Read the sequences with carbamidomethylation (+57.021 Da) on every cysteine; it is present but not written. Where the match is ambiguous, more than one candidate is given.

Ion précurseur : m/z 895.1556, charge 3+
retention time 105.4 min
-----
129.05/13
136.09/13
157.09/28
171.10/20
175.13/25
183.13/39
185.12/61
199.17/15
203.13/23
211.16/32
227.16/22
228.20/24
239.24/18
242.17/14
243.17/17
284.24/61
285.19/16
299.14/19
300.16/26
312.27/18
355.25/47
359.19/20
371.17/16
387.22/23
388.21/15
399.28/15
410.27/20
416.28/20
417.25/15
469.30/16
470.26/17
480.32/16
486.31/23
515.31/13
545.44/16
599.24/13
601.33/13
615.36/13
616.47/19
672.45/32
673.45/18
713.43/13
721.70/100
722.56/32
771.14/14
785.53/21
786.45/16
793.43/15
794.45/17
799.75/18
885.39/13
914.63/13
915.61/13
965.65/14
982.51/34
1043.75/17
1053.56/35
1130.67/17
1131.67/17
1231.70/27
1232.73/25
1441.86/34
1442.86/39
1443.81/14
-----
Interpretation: ALVAMLEGMVAGVPITSEEIGAQLKR
Reliability: 99%
Mods: none
Chemical formula: C117H203N31O36S2
Monoisotopic mass: 2682.4448 Da
Error: +0.0 ppm
Cleavages seen: 15 of 25
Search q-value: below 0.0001
Source protein: Chorismate synthase (aroC, A0QWQ9)
Location: 14-39
Species: Mycolicibacterium smegmatis
Measured neutral mass: 2682.445 Da
Peak annotations: 157.09 -> a2 or y1-H2O, 175.13 -> y1, 185.12 -> b2, 284.24 -> b3, 355.25 -> b4, 399.28 -> y3-NH3, 416.28 -> y3, 486.31 -> b5, 615.36 -> y5, 616.47 -> y11^2+, 672.45 -> y6, 673.45 -> y6 isotope, 721.70 -> y13^2+, 771.14 -> y14^2+, 785.53 -> y7, 799.75 -> y15^2+, 885.39 -> b18^2+, 914.63 -> y8, 1130.67 -> y10, 1231.70 -> y11, 1232.73 -> y11 isotope, 1441.86 -> y13

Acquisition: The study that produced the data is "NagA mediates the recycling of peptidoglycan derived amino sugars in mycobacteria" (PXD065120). Biological source: Mycolicibacterium smegmatis. Conditions of this sample: material: whole cells; medium: Middlebrook 7H9; time: mid-exponential phase (OD600 0.8); genotype: wild type. Peptides were produced with trypsin as the protease. Instrument of acquisition: Orbitrap Fusion. Fragments were measured at unit resolution, so match them within 0.5 m/z.